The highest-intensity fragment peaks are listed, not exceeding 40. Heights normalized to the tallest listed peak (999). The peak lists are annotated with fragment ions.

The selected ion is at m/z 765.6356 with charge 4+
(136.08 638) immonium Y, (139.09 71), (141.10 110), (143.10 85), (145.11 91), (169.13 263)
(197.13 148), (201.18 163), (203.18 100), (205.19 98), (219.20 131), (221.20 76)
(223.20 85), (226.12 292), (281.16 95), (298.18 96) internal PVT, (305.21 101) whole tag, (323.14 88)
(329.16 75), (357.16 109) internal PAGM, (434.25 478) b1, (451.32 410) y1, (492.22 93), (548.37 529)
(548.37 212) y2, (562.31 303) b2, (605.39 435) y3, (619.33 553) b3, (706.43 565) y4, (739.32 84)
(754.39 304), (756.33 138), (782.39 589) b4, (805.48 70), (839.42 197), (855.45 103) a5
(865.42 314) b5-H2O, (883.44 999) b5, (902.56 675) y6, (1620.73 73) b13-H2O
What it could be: {"[iTRAQ8plex]-EQGYTPSGTGNQNPAGMYPVTGPK[iTRAQ8plex]": "fairly confident"}
Chemical formula: C119[13C]14H207N35[15N]2O43S
Mass error: -4.8 ppm
Explained intensity: 66%
Backbone bonds with an ion: 10 of 23
Protein: LIM zinc-binding domain-containing protein (LPP, A0ABI8AAJ6)
Position in protein: 354-377
Taxon: Felis catus
Neutral mass: 3058.513 Da

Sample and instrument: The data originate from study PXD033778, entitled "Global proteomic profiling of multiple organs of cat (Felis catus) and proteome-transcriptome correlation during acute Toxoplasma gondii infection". Organism(s): Felis catus. Sample details: time: 7 days post-infection. Protease: trypsin. The mass spectrometer used for acquisition was TripleTOF 5600.